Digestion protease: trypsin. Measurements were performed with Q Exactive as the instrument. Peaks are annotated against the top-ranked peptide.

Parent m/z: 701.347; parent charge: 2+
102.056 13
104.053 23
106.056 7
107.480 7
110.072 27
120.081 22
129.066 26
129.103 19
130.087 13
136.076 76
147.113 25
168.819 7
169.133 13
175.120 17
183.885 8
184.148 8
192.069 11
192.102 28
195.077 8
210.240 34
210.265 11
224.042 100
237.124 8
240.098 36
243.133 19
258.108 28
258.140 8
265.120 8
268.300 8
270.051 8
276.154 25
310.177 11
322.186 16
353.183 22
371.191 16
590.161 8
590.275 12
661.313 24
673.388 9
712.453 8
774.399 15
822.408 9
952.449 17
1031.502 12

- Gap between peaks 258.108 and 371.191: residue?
  The peaks are 113.083 apart, matching leucine or isoleucine (L/I) with residue mass 113.084.

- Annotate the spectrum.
  y1 +K 147.113, y2 +E 276.154, y5 +QAD 590.275, y6 +A 661.313, y7 +L 774.399, y9 +EQ 1031.502, b2 +EQ 258.108, b3 +L 371.191, y1-H2O 129.103, y1-NH3 130.087, b2-H2O 240.098, b3-H2O 353.183, a1 102.056

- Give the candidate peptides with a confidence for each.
  EQLEQLAQADEK (confidence 0.99)

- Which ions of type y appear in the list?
  y1, y2, y5, y6, y7 and y9.

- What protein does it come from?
  Leucine--tRNA ligase (leuS, P36430), residues 767 to 778.